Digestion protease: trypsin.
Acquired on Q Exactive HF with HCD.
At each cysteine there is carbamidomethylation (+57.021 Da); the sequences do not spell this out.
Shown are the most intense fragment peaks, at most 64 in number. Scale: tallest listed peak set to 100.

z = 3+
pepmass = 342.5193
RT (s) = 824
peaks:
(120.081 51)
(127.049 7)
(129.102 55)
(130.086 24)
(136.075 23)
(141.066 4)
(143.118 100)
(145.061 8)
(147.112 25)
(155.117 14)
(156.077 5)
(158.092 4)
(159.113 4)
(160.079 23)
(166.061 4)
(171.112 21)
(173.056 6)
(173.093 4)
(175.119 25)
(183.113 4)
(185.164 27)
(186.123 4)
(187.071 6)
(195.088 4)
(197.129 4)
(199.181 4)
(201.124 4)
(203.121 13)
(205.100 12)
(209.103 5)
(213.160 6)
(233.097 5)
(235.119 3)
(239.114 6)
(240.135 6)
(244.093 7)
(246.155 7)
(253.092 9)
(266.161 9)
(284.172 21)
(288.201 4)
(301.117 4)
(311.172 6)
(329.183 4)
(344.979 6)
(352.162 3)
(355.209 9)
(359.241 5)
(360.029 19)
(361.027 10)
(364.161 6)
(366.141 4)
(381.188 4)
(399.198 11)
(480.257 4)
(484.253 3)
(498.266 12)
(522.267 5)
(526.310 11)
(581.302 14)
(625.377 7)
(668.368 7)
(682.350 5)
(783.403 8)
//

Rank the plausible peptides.
IVMTPEHAK
Chance of being right: 90%

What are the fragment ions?
129.102	y1-H2O
130.086	y1-NH3
147.112	y1
185.164	a2
201.124	y2-NH3
213.160	b2
355.209	y3
484.253	y4
581.302	y5
682.350	y6
Further peaks fit a co-eluting peptide: AVADGLVDHK, 3+, precursor 342.19. Ions: b2 171.112, y2 284.172, y3 399.198, y4 498.266, y6 668.368, y7 783.403